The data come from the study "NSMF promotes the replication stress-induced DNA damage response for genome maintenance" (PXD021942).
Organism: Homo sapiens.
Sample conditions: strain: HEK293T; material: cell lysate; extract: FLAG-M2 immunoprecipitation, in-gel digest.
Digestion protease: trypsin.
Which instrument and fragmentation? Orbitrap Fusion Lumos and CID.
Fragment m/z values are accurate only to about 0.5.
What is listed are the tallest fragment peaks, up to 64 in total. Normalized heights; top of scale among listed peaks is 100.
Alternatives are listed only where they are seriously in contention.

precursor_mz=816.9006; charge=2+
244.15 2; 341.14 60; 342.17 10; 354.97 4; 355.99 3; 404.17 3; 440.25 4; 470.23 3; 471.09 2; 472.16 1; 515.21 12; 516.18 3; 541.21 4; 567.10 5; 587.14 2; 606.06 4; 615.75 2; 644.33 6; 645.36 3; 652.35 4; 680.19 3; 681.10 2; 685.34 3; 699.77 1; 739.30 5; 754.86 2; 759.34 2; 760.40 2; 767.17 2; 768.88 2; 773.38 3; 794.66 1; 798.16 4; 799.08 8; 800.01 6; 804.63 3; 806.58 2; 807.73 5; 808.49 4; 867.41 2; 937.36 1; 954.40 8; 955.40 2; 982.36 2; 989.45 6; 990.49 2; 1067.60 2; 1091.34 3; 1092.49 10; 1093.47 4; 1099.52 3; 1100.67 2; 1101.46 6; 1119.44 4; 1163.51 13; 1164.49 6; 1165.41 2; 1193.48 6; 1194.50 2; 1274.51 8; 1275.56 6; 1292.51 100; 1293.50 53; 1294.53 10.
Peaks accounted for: y2 244.15 | y3 341.14 | y4 440.25 | y7 773.38 | y10 1092.49 | y11 1163.51 | b5 470.23 | b6 541.21 | b8 759.34 | b12 1193.48 | b13 1292.51 | b13-H2O 1274.51 | y10 isotope 1093.47 | y11 isotope 1164.49 | b12 isotope 1194.50 | b13-H2O isotope 1275.56 | b13 isotope 1293.50
Proposed peptide: GLEAVACDTEGFVPPK 0.99
Modified residues: none
Chemical formula: C72H113N17O24S
Monoisotopic mass: 1631.7865 Da
Precursor mass error: +0.1 ppm
Share of listed intensity explained: 63%
Backbone bonds with an ion: 7 of 15
Protein: NMDA receptor synaptonuclear signaling and neuronal migration factor (NSMF, Q6X4W1)
Taxon: Homo sapiens
Observed mass: 1631.787 Da
Order not fixed by the main ion series: G1-V5, C7-D8, E10-F12, P15-K16